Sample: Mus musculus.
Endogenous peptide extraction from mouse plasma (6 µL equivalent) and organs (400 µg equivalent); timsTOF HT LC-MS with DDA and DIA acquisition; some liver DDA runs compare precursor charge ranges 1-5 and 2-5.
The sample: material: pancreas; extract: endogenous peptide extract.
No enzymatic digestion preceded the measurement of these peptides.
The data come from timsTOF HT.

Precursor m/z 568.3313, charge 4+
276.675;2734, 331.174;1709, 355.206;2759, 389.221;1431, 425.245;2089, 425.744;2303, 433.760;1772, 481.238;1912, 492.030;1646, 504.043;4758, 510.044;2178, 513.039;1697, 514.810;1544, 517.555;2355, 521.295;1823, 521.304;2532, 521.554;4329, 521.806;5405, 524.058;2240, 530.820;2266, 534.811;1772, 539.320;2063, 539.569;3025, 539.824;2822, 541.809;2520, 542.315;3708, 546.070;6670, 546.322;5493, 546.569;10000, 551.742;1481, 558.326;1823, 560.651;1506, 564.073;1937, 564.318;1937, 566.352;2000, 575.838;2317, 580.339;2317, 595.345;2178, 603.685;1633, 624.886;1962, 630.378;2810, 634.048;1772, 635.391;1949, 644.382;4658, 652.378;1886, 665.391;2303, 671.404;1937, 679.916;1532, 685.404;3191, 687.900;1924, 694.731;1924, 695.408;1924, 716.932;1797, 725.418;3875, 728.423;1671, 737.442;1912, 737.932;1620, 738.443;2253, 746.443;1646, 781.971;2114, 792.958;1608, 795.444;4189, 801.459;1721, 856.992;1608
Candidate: PSKGPLQSVQVFGRKKTATAVA (60%)
Observed mass: 2269.296 Da
Explained peaks:
795.444  b_8
580.339  b_6
738.443  y_14++
624.886  y_12++
564.073  parent-NH3++++
564.318  y_16+++
694.731  b_20+++
389.221  b_8-H2O++